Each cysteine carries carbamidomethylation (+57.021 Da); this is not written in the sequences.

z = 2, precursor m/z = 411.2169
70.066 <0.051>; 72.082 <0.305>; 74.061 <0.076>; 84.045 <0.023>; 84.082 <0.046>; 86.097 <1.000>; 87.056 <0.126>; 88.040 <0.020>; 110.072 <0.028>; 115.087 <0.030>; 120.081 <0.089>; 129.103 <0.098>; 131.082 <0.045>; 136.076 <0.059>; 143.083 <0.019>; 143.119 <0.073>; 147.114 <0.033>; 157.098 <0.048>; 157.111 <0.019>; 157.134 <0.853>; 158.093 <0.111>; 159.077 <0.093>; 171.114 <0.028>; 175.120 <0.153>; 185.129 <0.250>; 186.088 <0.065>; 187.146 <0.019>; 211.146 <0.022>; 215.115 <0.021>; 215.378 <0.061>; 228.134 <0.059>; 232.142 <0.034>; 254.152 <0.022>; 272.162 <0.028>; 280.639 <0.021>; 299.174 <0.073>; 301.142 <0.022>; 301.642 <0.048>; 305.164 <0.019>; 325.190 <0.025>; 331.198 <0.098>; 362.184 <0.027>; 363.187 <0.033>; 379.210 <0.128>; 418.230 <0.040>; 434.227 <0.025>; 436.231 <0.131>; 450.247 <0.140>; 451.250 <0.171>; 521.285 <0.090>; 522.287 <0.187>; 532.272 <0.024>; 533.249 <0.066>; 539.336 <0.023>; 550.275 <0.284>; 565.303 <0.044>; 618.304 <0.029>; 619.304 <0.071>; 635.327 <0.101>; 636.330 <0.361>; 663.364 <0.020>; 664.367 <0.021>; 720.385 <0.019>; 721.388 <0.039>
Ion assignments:
y1: 175.120
y2: 232.142
y3: 379.210
y4: 436.231
y5: 550.275
y6: 663.364
y7: 720.385
b2: 159.077
b3: 272.162
y1-H2O: 157.111
y1-NH3: 158.093
y2-NH3: 215.115
y3-NH3: 362.184
y5-NH3: 533.249
b3-H2O: 254.152
a1: 74.061
a2: 131.082
L/I immonium: 86.097
N immonium: 87.056
F immonium: 120.081
Top candidate: TGINGFGR
Confidence: firm
Runners-up: nothing close
Mods: none
Formula: C35H56N12O11
Monoisotopic mass: 820.4192 Da
Intensity explained: 39%
Protein match: Glyceraldehyde-3-phosphate dehydrogenase (GAP, D7FSU9)
Species: Ectocarpus siliculosus
Observed mass: 820.419 Da
Peptide ends: one end was not made by the enzyme
Order not shown by the fragments: none

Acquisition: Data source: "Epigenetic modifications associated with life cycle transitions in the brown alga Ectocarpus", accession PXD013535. Sampled organism(s): Ectocarpus siliculosus. Conditions of this sample: strain: Ec32; material: histones from isolated nuclei; extract: acid-extracted histones, SDS-PAGE gel band, protease digest. Digestion was done with trypsin. Note that the data were acquired on Q Exactive HF-X with HCD fragmentation.